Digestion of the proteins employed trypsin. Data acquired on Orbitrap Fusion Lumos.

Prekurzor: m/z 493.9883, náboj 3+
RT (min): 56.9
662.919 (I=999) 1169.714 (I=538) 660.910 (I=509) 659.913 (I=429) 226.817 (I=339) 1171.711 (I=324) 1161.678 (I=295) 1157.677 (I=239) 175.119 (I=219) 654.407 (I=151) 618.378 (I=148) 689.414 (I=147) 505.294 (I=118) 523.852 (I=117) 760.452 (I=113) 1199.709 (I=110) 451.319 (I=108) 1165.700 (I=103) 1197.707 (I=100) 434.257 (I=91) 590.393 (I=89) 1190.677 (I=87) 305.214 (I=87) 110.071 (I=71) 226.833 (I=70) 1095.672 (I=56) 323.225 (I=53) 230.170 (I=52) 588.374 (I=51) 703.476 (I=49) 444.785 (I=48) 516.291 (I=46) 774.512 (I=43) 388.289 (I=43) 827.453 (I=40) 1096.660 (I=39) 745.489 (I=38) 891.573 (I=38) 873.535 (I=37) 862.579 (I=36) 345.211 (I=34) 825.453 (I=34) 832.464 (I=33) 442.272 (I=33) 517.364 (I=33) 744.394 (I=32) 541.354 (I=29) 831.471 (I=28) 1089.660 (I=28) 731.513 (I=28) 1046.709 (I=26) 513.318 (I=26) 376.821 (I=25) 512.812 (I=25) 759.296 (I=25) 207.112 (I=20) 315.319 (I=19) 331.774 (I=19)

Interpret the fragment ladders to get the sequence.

For the precursor at m/z 493.9883 in charge state 3+, the neutral mass is 1478.943 Da.

From a start of one proton (1.007), the b ions read from the N-terminal end:
b1 434.257: +433.250 = E with the terminal +304.21
b2 505.294: +71.037 = A
b3 618.378: +113.084 = L/I
b4 689.414: +71.036 = A
b5 760.452: +71.038 = A
b6 873.535: +113.083 = L/I
Subtracting water and the last b ion from MH+: 588.40 = tentatively K(+304.21) + R, order unknown

Result: [TMTpro]-EALAAL<gap 588.40>, incomplete where a mass is shown. L = Leu or Ile.

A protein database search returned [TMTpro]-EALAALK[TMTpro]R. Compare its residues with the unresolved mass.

588.40: K[TMTpro]R, 588.403 by calculation
The peptide's calculated mass is 1478.943 Da.

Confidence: 0.99
Peak identities:
175.119 y1+
862.579 y5+
523.852 y7++
434.257 b1+
505.294 b2+
618.378 b3+
689.414 b4+
760.452 b5+
873.535 b6+
703.476 y3-NH3+
774.512 y4-NH3+
305.214 whole tag